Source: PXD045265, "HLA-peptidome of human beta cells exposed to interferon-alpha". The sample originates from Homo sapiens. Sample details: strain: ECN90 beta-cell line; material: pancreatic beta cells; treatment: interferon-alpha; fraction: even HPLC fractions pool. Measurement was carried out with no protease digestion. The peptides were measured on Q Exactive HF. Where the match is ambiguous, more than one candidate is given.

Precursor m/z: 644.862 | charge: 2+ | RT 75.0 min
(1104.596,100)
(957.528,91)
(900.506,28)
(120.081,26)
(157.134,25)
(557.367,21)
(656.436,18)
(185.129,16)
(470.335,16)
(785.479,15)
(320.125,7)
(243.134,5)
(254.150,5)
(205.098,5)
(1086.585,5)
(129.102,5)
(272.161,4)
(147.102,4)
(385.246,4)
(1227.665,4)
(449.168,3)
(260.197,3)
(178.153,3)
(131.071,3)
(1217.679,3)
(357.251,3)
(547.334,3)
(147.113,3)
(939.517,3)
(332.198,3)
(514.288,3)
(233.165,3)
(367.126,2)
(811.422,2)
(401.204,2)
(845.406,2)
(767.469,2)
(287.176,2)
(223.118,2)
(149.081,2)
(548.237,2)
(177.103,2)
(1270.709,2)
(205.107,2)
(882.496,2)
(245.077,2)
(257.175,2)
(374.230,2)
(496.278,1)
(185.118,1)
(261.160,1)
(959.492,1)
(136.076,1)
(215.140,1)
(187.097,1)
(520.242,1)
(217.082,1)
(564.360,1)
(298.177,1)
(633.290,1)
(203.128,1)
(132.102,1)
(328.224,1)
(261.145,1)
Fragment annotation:
147.113,y1 +K
260.197,y2 +L
470.335,y4 +PL
557.367,y5 +S
656.436,y6 +V
785.479,y7 +E
900.506,y8 +D
957.528,y9 +G
1104.596,y10 +F
1217.679,y11 +L
185.129,b2 +AL
332.198,b3 +F
633.290,b6 +GDE
129.102,y1-18
767.469,y7-18
882.496,y8-18
939.517,y9-18
1086.585,y10-18
157.134,a2
177.103,internal FG-28
205.098,internal FG
217.082,internal DE-28
233.165,internal LF-28
245.077,internal DE
261.160,internal LF
298.177,internal SPL
320.125,internal FGD
449.168,internal FGDE
120.081,imm. F
Best candidate: ALFGDEVSPLLK
Certainty: 99%
PTMs: none | Molecular formula: C60H97N13O18 | Calculated monoisotopic mass: 1287.7075 Da | Backbone bonds with an ion: 10 of 11 | Protein's organism: Homo sapiens